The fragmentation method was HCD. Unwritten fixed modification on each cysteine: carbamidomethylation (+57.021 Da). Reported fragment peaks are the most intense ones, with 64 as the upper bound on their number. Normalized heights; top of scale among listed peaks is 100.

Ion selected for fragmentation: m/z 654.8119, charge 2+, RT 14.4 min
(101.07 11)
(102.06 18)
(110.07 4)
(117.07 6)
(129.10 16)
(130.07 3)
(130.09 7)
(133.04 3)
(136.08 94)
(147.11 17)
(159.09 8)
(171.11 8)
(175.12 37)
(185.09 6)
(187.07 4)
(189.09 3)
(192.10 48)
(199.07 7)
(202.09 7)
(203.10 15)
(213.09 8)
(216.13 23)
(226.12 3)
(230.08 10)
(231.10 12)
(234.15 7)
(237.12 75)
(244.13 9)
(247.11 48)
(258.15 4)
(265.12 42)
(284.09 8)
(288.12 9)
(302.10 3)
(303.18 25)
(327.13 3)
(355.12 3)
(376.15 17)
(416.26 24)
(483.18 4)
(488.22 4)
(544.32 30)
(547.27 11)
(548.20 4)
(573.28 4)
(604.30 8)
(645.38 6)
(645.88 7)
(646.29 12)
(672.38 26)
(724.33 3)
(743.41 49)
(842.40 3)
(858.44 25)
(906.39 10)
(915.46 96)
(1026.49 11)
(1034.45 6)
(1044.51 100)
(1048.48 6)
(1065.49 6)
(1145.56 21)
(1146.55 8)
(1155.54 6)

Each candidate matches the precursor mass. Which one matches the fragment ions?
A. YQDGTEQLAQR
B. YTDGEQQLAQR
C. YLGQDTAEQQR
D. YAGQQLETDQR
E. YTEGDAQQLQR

E

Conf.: almost certain, 99%
Matched peaks:
101.07 imm. Q
102.06 imm. E
136.08 imm. Y
175.12 y1
187.07 internal-EG
203.10 internal-TE-CO
213.09 internal-TE-H2O
231.10 internal-TE
237.12 a2
247.11 b2-H2O
265.12 b2
284.09 internal-EGD-H2O
288.12 internal-TEG
302.10 internal-EGD
303.18 y2
376.15 b3-H2O
416.26 y3
544.32 y4
548.20 b5-H2O
573.28 y10^2
646.29 parent-NH3^2
672.38 y5
743.41 y6
858.44 y7
915.46 y8
1026.49 y9-H2O
1044.51 y9
1145.56 y10